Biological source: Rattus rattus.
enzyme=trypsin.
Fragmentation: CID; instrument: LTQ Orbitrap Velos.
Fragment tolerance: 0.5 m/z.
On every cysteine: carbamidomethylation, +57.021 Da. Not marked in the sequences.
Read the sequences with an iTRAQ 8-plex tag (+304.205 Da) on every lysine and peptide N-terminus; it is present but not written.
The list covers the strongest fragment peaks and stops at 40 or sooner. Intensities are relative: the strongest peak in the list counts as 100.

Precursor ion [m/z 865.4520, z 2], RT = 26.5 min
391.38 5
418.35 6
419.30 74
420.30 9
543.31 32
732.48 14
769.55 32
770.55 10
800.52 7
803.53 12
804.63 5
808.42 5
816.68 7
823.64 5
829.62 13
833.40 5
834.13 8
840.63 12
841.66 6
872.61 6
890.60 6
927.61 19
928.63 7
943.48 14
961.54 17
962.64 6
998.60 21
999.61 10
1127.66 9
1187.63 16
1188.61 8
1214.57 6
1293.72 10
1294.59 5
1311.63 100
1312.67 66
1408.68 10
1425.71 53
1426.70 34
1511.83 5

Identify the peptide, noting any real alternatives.
NPSEASAPEPIASR
Est. probability: 99%

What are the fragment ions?
391.38 (a1) | 419.30 (b1) | 420.30 (b1 M+1) | 543.31 (y5) | 732.48 (b4) | 769.55 (y7) | 770.55 (y7 M+1) | 803.53 (b5) | 804.63 (b5 M+1) | 823.64 (y8-NH3) | 840.63 (y8) | 841.66 (y8 M+1) | 872.61 (b6-H2O) | 890.60 (b6) | 927.61 (y9) | 928.63 (y9 M+1) | 943.48 (b7-H2O) | 961.54 (b7) | 962.64 (b7 M+1) | 998.60 (y10) | 999.61 (y10 M+1) | 1127.66 (y11) | 1187.63 (b9) | 1188.61 (b9 M+1) | 1214.57 (y12) | 1293.72 (y13-H2O) | 1294.59 (y13-H2O M+1) | 1311.63 (y13) | 1312.67 (y13 M+1)

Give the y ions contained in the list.
y5, y7, y8, y9, y10, y11, y12 and y13.

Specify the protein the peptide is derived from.
Citron rho-interacting kinase (Cit, E9PSL7, Rattus norvegicus), residues 10 to 23 (other genes whose proteins hold it: 1).

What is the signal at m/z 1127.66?
m/z 1127.66: y11, the last 11 residues (EASAPEPIASR), charge 1+.